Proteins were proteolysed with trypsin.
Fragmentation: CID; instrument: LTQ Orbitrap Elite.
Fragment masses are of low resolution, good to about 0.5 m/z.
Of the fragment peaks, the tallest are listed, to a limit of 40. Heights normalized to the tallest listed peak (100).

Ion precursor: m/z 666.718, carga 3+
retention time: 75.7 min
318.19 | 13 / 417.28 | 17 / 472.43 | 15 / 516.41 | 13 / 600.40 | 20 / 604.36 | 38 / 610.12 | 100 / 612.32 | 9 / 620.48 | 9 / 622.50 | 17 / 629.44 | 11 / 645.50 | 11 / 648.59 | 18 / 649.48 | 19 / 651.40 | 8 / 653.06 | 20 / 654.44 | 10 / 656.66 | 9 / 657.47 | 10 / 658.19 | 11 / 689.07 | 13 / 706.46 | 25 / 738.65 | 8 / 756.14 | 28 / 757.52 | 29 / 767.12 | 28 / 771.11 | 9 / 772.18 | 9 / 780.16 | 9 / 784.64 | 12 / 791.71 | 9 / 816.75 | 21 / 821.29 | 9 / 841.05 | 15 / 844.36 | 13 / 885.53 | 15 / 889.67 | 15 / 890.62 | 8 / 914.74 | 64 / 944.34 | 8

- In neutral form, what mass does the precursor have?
  1997.132 Da, from (m/z − 1.00728) × 3.

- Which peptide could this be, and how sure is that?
  - GIPVVGVSFSAVQGALVVGNK, 0.99

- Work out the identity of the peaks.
  318.19,y3
417.28,y4
472.43,b10^2+
516.41,y5
604.36,b7-H2O
622.50,b7
629.44,y6
645.50,y13^2+
689.07,y14^2+
738.65,y15^2+
757.52,y8
767.12,y16^2+
791.71,b17^2+
816.75,y17^2+
841.05,b18^2+
885.53,y9
914.74,y19^2+

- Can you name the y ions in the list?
  y3, y4, y5, y6, y8, y9, y13, y14, y15, y16, y17 and y19.

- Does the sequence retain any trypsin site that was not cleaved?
  Missed cleavages: none.